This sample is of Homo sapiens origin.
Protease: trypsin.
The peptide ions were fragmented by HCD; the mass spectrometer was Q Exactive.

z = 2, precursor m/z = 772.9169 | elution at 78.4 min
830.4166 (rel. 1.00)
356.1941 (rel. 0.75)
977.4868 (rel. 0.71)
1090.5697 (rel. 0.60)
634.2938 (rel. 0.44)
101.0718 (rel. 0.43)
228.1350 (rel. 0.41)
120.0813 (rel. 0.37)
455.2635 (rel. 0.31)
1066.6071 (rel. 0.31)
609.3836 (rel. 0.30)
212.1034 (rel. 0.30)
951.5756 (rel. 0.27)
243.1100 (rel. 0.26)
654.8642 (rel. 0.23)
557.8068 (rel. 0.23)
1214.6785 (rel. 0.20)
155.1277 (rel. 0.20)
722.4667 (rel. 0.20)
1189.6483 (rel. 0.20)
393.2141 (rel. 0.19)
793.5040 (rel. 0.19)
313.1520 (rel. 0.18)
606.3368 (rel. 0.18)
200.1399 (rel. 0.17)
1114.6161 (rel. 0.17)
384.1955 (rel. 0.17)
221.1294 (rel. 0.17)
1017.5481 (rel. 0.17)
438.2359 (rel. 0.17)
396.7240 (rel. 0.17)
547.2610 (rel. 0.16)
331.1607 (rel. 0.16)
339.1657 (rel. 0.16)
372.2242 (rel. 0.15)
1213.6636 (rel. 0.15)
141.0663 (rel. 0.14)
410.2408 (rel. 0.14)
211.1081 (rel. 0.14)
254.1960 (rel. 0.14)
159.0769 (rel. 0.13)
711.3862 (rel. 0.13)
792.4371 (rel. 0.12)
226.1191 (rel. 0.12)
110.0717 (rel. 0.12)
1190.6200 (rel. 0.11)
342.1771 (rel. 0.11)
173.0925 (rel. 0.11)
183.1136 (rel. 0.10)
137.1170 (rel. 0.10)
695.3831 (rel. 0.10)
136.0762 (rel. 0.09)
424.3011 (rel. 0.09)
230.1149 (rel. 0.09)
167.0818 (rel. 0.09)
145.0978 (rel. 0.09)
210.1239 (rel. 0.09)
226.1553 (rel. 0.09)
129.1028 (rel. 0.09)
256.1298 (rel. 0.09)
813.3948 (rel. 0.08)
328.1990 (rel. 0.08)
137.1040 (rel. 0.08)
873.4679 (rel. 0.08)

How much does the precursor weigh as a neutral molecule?
1543.819 Da = 2 × (m/z − 1.00728).

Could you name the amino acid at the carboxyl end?
The residue is lysine (K).

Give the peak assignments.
{"Q immonium": 101.0718, "F immonium": 120.0813, "Y immonium": 136.0762, "y1-H2O": 137.1170, "y1": 155.1277, "a2": 200.1399, "b2-H2O": 210.1239, "b2-NH3": 211.1081, "b2": 228.1350, "int. NQ": 243.1100, "a3": 328.1990, "b3-NH3": 339.1657, "int. NQV": 342.1771, "b3": 356.1941, "y3": 384.1955, "b4-NH3": 438.2359, "b4": 455.2635, "y4": 547.2610, "y5": 634.2938, "y7-NH3": 813.3948, "y7": 830.4166, "y8": 977.4868, "y9": 1090.5697, "y10": 1189.6483}

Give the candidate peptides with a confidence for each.
LNQVIFPVSYNDK(+8.01)
Reliability: 0.99